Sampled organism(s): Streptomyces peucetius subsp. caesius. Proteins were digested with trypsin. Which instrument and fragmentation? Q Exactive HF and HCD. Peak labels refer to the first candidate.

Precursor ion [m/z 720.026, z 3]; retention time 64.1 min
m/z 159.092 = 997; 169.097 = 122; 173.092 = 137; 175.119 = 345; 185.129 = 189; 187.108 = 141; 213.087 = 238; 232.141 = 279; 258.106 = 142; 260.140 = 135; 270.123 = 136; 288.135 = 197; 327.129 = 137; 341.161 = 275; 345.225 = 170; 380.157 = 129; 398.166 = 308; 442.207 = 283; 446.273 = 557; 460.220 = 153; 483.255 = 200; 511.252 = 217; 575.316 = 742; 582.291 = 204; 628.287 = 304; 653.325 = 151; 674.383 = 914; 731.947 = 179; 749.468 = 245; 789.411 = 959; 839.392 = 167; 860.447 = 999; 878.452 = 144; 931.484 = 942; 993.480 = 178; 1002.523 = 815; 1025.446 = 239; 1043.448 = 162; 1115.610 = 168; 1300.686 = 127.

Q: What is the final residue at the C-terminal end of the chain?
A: Arginine (R).

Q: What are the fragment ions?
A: y1 at 175.119; y2 at 232.141; y3 at 345.225; y4 at 446.273; y5 at 575.316; y6 at 674.383; y7 at 789.411; y8 at 860.447; y9 at 931.484; y10 at 1002.523; y11 at 1115.610; y14 at 1300.686; b2 at 173.092; b4 at 460.220; b3-H2O at 341.161; b4-H2O at 442.207; b5-H2O at 628.287; b10-H2O at 1025.446; internal-AL at 185.129; internal-PD at 213.087; internal-TW-CO at 260.140; internal-TW-H2O at 270.123; internal-TW at 288.135; internal-PDGG at 327.129; internal-PDGGA at 398.166; internal-PDGGAL at 511.252; imm W at 159.092

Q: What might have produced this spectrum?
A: ATWTWPDGGALAAADVETLGR [secure, 99%]

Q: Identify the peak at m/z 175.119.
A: m/z: 175.119 | Ion: y1 | Description: the last residue (R), charge 1+

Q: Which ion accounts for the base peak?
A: For m/z 860.447, the assignment is y8: the last 8 residues (ADVETLGR), charge 1+.

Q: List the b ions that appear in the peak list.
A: b2 and b4.

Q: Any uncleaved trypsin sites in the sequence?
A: Missed sites: 0.